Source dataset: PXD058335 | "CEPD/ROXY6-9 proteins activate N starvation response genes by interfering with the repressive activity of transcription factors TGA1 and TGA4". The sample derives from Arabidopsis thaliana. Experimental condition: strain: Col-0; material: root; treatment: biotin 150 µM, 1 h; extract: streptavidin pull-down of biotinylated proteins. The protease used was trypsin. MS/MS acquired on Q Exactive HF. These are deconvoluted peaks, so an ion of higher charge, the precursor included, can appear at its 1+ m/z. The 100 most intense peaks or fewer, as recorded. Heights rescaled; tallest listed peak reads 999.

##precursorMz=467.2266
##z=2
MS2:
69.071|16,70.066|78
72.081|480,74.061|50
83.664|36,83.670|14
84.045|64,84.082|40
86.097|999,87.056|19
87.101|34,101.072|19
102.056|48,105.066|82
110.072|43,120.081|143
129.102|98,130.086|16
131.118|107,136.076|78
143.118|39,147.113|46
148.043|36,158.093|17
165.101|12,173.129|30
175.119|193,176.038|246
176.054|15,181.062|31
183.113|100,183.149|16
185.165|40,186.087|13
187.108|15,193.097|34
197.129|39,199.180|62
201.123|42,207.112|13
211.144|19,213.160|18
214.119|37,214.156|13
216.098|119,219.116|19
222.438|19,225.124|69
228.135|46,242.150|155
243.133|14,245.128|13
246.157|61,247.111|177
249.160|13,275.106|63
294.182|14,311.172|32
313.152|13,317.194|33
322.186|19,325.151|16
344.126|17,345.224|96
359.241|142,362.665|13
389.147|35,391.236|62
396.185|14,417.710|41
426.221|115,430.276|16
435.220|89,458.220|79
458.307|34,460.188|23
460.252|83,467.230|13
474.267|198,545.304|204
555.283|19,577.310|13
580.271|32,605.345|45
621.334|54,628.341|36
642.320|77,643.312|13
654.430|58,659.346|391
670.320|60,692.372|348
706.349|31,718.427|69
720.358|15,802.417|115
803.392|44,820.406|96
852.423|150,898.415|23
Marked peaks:
72.08: imm(V)
86.10: imm(L/I)
87.06: imm(N)
87.10: imm(L/I) isotope
148.04: a1
158.09: y1-NH3
175.12: y1
176.04: b1
186.09: int NA
214.12: int VN
246.16: y2
247.11: a2
275.11: b2
325.15: b3-CH4SO
359.24: y3
389.15: b3
396.19: b4-CH4SO
458.22: parent-H2O++
460.19: b4
467.23: parent++
474.27: y4
545.30: y5
642.32: y6-NH3
659.35: y6
Ranked matches:
#1 [Formyl]-M[Oxidation]VNADLAR, 0.90
Elemental formula: C37H64N12O14S | Calculated mass: 932.4386 Da | Intensity explained: 48% | Bond coverage: 7 of 7 | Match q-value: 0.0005 | Order not fixed by the main ion series: none